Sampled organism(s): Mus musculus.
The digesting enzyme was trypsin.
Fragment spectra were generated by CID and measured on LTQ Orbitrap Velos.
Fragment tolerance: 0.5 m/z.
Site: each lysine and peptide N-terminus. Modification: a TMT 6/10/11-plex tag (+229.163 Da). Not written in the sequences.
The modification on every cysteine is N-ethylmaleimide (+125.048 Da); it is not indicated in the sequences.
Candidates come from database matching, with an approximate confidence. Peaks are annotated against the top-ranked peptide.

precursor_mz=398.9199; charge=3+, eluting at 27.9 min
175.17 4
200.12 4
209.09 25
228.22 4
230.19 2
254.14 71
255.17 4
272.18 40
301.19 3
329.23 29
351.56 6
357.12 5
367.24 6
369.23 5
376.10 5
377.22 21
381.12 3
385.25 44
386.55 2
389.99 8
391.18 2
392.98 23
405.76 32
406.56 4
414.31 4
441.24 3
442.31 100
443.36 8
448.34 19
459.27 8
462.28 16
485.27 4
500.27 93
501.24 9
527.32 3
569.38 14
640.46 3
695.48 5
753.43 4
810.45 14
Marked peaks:
175.17  y1 +R
272.18  y2 +P
385.25  y3 +L
442.31  y4 +G
695.48  y6 +RP
500.27  b2 +NR
753.43  b4 +RP
377.22  b4^2
810.45  b5 +G
405.76  b5^2
462.28  b6^2 +L
254.14  y2-H2O
367.24  y3-H2O
392.98  precursor-H2O^3
443.36  y4 isotope
501.24  b2 isotope
Sequences that fit:
* NRRPGLPR, 0.98
Modified residues: only the fixed ones; Elemental formula: C48[13C]4H92N19[15N]O12; Calculated monoisotopic mass: 1193.7308 Da; Mass error: +5.9 ppm; Backbone bonds with an ion: 5 of 7; Precursor neutral mass: 1193.738 Da; Stretches of unproven order: N1-R2, R3-P4